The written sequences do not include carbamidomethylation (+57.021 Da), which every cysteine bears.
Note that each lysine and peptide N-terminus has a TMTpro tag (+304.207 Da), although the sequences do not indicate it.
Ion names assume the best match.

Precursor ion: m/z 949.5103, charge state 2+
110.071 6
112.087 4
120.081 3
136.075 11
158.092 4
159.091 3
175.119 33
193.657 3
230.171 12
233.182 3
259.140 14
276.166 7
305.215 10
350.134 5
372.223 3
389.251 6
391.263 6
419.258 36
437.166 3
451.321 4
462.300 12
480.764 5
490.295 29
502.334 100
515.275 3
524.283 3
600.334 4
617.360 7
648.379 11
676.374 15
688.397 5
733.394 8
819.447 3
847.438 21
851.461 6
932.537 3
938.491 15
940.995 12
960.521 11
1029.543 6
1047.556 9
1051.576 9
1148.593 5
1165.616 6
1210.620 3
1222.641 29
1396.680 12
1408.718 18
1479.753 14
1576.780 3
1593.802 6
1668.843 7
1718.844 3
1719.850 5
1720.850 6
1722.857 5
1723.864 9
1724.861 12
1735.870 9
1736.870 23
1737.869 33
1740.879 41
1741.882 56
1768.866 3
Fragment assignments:
| m/z | ion |
|---|---|
| 175.119 | y1 |
| 276.166 | y2 |
| 389.251 | y3 |
| 502.334 | y4 |
| 617.360 | y5 |
| 688.397 | y6 |
| 851.461 | y7 |
| 938.491 | y8 |
| 1051.576 | y9 |
| 1165.616 | y10 |
| 1222.641 | y11 |
| 1408.718 | y12 |
| 1479.753 | y13 |
| 419.258 | b1 |
| 490.295 | b2 |
| 676.374 | b3 |
| 733.394 | b4 |
| 847.438 | b5 |
| 960.521 | b6 |
| 1047.556 | b7 |
| 1210.620 | b8 |
| 1396.680 | b10 |
| 158.092 | y1-NH3 |
| 259.140 | y2-NH3 |
| 372.223 | y3-NH3 |
| 600.334 | y5-NH3 |
| 1148.593 | y10-NH3 |
| 1029.543 | b7-H2O |
| 391.263 | a1 |
| 462.300 | a2 |
| 648.379 | a3 |
| 819.447 | a5 |
| 940.995 | precursor-NH3++ |
| 350.134 | internal YAD |
| 437.166 | internal SYAD |
| 112.087 | imm. R-NH3 |
| 136.075 | imm. Y |
| 159.091 | imm. W |
| 305.215 | cleaved tag |
Match: NAWGNLSYADLITR
ID confidence: firm
Chemical formula: C79[13C]7H133N21[15N]2O25
Precursor mass error: +2.2 ppm
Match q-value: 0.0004
Order taken from the database: none

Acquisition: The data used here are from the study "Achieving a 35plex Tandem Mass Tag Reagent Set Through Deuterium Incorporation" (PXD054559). Sample species: Homo sapiens. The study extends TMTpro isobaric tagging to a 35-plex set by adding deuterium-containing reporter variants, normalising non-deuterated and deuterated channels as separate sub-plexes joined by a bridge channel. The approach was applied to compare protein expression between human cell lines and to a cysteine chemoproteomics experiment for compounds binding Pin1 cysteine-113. The sample: material: cells. Digestion: trypsin. Fragmentation was done with HCD.